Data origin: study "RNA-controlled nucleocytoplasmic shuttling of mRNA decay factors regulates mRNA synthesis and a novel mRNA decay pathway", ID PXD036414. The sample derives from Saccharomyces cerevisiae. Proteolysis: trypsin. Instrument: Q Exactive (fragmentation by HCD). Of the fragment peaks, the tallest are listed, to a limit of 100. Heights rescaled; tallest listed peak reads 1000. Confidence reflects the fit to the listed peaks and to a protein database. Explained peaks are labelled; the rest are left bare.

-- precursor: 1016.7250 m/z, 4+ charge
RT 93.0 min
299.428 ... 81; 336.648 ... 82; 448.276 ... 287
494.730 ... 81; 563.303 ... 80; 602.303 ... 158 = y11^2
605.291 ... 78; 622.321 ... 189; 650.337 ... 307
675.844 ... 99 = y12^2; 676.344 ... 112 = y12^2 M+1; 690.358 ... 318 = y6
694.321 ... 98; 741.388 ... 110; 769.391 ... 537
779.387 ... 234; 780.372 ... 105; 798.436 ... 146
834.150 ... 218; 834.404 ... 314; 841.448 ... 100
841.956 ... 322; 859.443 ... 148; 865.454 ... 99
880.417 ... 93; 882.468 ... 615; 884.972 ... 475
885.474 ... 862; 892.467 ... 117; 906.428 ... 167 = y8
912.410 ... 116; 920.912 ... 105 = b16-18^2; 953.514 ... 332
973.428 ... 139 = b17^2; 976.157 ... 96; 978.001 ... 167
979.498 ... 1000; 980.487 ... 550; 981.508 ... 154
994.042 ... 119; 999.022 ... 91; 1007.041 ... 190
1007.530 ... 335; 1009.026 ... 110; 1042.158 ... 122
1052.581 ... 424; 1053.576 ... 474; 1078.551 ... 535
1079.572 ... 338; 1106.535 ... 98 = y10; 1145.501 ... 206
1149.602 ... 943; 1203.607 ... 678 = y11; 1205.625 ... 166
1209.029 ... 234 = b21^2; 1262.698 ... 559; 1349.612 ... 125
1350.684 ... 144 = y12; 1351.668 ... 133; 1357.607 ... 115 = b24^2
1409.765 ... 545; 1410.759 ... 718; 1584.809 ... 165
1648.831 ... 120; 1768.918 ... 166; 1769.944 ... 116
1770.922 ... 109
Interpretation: EQSGEHNQQKDQQSSFSSQQQPSIFPSLSEPFANNK
Conf.: tentative
Lower-ranked matches: nothing close